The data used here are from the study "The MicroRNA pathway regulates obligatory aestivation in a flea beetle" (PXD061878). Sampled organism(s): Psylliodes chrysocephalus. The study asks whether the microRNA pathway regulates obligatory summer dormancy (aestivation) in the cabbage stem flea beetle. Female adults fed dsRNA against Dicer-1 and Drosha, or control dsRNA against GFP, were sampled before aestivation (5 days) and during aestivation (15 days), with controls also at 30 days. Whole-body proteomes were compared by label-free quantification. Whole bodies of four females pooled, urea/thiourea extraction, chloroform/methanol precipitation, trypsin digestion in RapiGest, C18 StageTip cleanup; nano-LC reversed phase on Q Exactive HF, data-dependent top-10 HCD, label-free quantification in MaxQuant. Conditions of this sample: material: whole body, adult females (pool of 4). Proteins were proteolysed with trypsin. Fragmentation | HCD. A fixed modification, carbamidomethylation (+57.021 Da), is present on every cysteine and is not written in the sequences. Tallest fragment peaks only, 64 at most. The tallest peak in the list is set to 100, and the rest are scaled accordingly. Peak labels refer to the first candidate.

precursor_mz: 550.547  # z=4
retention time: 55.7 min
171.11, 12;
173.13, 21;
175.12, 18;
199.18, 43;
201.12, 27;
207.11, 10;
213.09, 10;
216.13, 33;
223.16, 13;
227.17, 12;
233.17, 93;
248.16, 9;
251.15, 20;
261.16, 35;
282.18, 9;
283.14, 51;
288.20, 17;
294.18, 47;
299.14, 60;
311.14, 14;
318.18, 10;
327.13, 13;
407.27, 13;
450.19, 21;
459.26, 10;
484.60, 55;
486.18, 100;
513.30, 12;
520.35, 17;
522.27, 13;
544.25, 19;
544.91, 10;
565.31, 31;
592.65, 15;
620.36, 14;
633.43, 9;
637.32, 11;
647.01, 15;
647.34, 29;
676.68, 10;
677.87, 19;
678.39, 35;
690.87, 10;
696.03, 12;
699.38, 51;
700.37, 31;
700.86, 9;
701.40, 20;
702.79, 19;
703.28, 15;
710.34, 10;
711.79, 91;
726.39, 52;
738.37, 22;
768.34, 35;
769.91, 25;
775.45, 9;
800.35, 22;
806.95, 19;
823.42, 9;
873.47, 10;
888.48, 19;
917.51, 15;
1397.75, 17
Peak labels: 294.18 = y2 | 407.27 = y3 | 520.35 = y4 | 633.43 = y5 | 1397.75 = y11 | 699.38 = y11(2+) | 806.95 = y13(2+) | 888.48 = y14(2+) | 592.65 = y14(3+) | 647.01 = y15(3+) | 696.03 = y16(3+) | 522.27 = y16(4+) | 261.16 = b2 | 690.87 = y11-17(2+) | 233.17 = a2 | 647.34 = y15(3+) 13C
Leading candidate: IFYYSKPTWENHLLIFK (prob. 0.99)
Modified residues: none
Chemical formula: C110H155N23O25
Theoretical neutral mass: 2198.1564 Da
Intensity explained: 27%
Bonds covered: 9 of 16
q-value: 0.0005
Source protein: Aspartate aminotransferase (PSYICH_LOCUS5373, A0A9P0CRM2)
Protein positions: 125-141
Measured neutral mass: 2198.159 Da